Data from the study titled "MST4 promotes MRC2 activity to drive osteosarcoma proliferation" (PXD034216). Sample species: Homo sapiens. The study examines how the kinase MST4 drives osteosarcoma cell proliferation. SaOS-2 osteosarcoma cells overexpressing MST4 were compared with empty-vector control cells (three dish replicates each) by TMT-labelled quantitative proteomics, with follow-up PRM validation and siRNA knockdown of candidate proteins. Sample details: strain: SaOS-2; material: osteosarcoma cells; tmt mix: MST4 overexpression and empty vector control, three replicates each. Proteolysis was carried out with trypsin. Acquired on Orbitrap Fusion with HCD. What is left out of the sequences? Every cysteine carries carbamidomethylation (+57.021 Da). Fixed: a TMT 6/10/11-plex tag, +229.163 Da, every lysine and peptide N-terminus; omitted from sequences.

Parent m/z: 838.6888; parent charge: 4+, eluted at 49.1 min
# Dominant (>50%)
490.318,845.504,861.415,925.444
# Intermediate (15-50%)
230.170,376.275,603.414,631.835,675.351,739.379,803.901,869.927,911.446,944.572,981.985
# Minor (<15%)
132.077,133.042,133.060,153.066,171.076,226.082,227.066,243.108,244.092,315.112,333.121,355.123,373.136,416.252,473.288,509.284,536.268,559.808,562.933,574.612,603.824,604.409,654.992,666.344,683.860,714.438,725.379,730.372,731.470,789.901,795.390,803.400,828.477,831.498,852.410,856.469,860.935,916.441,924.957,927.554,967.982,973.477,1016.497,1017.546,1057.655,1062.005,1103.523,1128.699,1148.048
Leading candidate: EKDGETSGSQEDQLCTALVNQLNK
Confidence in the match: 98%
Runners-up: none
Mods: only the fixed ones | Molecular formula: C131[13C]12H238N35[15N]3O51S | Monoisotopic mass: 3350.7232 Da | Mass error: +0.8 ppm | Share of listed intensity explained: 78% | Bond coverage: 17 of 23 | Protein: E3 ubiquitin-protein ligase UBR4 (UBR4, Q5T4S7) | Location: 3378-3401
Peak identities: C(cam) immonium (133.042), whole tag (230.170), internal NQ (243.108), internal DQ (244.092), internal CTA-H2O (315.112), internal CTA (333.121), internal QED-H2O (355.123), internal QED (373.136), y1 (376.275), b3²⁺ (416.252), y2-NH3 (473.288), y2 (490.318), b5²⁺ (509.284), b6²⁺ (559.808), b8²⁺ (631.835), b9-H2O²⁺ (666.344), b9²⁺ (675.351), y4-NH3 (714.438), b10-H2O²⁺ (730.372), b10²⁺ (739.379), b11-NH3²⁺ (795.390), b11²⁺ (803.901), y5-NH3 (828.477), b3 (831.498), y5 (845.504), b12-H2O²⁺ (852.410), b12²⁺ (861.415), b13-H2O²⁺ (916.441), b13²⁺ (925.444), y6-NH3 (927.554), y6 (944.572), b14-NH3²⁺ (973.477), b14²⁺ (981.985), y7 (1057.655), b15²⁺ (1062.005), b16-H2O²⁺ (1103.523), y8 (1128.699), b17²⁺ (1148.048)